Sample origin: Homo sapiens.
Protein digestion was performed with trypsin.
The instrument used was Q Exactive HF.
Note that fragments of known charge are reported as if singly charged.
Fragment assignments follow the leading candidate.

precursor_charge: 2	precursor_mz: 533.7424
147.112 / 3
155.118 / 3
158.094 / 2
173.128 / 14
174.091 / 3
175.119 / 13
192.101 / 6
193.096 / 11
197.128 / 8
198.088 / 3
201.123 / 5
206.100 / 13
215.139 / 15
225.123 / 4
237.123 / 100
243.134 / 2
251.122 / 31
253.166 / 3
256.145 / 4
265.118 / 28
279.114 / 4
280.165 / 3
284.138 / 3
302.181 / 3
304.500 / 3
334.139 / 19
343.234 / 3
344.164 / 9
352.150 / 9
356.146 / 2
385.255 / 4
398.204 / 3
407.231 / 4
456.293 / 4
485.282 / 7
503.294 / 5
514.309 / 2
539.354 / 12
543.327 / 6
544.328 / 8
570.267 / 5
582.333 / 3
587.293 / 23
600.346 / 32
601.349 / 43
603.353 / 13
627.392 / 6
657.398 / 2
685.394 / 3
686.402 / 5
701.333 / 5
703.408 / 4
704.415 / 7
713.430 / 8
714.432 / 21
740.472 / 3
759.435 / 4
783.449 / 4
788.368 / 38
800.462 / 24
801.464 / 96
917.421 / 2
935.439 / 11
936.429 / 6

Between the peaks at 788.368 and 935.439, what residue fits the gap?
The peaks are 147.071 apart, matching phenylalanine (F) with residue mass 147.068.

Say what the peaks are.
175.119 → y1 +R
587.293 → y4 +PWE
701.333 → y5 +N
788.368 → y6 +S
935.439 → y7 +F
279.114 → b2 +MF
158.094 → y1-NH3
570.267 → y4-NH3
917.421 → y7-H2O
251.122 → a2

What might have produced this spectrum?
MFSNPWER [firm, 99%]

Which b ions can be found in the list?
b2.

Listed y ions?
y1, y4, y5, y6 and y7.

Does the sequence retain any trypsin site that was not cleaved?
None.

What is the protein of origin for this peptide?
E3 ubiquitin ligase RNF121 (RNF121, Q9H920), residues 284 to 291.